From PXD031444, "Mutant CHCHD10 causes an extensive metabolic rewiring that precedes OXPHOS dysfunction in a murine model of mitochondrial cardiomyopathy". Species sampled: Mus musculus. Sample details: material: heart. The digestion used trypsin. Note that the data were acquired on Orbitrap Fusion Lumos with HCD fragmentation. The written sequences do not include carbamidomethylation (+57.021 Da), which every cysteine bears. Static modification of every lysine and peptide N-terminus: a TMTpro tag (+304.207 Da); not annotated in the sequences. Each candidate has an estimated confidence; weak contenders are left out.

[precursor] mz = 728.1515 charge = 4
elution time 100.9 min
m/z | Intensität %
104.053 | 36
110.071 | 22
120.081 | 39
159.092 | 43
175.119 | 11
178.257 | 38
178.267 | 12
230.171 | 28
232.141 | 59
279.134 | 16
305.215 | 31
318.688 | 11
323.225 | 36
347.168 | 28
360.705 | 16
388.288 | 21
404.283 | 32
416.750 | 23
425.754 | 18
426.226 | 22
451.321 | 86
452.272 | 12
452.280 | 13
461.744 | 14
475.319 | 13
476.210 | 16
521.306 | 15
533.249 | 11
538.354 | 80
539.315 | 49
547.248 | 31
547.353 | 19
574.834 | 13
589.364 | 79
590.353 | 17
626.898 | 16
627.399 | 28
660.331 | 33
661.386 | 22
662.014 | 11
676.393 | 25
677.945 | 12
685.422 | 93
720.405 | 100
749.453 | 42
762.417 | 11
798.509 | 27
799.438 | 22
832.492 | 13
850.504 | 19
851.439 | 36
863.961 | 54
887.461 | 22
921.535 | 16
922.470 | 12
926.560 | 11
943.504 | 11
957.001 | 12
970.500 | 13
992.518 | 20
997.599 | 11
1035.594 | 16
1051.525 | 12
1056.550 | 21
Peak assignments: 451.321 y1, 538.354 y2, 685.422 y3, 798.509 y4, 926.560 y5, 997.599 y6, 404.283 b1, 475.319 b2, 589.364 b3, 720.405 b4, 851.439 b5, 1051.525 b7, 799.438 b10(2+), 863.961 b11(2+), 957.001 b12(2+), 992.518 b13(2+), 1056.550 b14(2+), 547.353 int GGK, 676.393 int EGGK, 104.053 immonium M, 120.081 immonium F, 159.092 immonium W, 305.215 intact tag
What it could be: {"VANMMAEGGKEWAQIFSK": 0.99}
Calculated mass: 2908.5761 Da
Mass error: +0.3 ppm
Share of listed intensity explained: 52%
Protein: Phospholipase B-like 1 (Plbd1, Q8VCI0)
Taxon: Mus musculus
Measured neutral mass: 2908.577 Da